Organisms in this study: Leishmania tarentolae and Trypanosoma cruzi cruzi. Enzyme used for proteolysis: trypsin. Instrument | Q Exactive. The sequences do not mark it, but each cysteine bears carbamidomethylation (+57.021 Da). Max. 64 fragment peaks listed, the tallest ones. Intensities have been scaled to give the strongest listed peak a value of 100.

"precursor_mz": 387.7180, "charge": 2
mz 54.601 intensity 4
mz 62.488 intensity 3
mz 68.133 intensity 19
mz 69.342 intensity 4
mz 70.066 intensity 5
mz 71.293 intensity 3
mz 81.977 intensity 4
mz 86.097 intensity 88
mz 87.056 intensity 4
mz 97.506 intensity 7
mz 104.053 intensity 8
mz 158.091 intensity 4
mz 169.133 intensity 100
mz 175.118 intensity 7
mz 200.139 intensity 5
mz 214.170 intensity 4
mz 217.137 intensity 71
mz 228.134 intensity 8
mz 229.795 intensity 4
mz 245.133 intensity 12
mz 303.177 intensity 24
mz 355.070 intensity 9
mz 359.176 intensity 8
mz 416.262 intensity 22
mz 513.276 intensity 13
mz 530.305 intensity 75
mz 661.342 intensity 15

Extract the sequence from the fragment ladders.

Precursor: m/z 387.7180; charge: 2+; neutral mass: 773.421 Da.

y fragments, read from the C-terminus, starting with one water and one proton (19.018):
y1 175.118: +156.100 = R
y ion 303.177: +128.059 = a gap (could be Q, or A + G, in either order)
y ion 416.262: +113.085 = L/I
y ion 530.305: +114.043 = N
y ion 661.342: +131.037 = M
From: last y ion; to: whole peptide (MH+); difference: 113.09 = L/I

For the b series, read from the N-terminus and start from a proton (1.007):
b2 245.133: +244.126 = a gap (could be F + P, or L/I + M, in either order)
b3 359.176: +114.043 = N

That gives LMNL<gap 128.059>R; these steps do not settle the rest. I and L are not distinguished.

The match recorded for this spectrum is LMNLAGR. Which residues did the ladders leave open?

128.059: AG, 128.059 by calculation
Whole peptide: calculated 773.422 Da, measured 773.421.

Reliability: 0.99
Assignments: y1 175.118; y3 303.177; y4 416.262; y5 530.305; y6 661.342; b2 245.133; b3 359.176; y1-NH3 158.091; y5-NH3 513.276; a2 217.137; internal NL-CO 200.139; internal NL 228.134; immonium L/I 86.097; immonium N 87.056; immonium M 104.053